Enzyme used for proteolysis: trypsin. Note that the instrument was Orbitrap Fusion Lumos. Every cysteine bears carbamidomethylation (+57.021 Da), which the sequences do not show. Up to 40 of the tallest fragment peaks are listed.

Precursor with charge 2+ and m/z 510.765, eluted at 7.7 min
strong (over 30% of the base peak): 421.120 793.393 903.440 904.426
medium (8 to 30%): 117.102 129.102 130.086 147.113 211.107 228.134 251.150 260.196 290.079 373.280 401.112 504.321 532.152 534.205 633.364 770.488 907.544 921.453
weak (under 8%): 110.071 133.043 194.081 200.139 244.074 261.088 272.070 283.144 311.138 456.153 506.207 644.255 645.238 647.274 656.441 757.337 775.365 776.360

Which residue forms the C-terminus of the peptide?
K = lysine.

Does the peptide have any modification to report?
None.

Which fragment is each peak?
147.11 y1, 260.20 y2, 373.28 y3, 504.32 y4, 633.36 y5, 793.39 y6, 921.45 y7, 228.13 b2, 129.10 y1-H2O, 130.09 y1-NH3, 776.36 y6-NH3, 903.44 y7-H2O, 904.43 y7-NH3, 211.11 b2-NH3, 200.14 a2, 261.09 internal EM, 272.07 internal CE-H2O, 290.08 internal CE, 421.12 internal CEM, 534.21 internal CEML, 133.04 imm(C(cam))

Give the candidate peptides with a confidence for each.
* VQCEMLLK [almost certain]

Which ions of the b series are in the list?
b2.

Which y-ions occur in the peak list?
y1, y2, y3, y4, y5, y6 and y7.

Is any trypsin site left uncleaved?
None were missed.

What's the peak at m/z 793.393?
Peak m/z 793.393 -> y6: the last 6 residues (CEMLLK), charge 1+.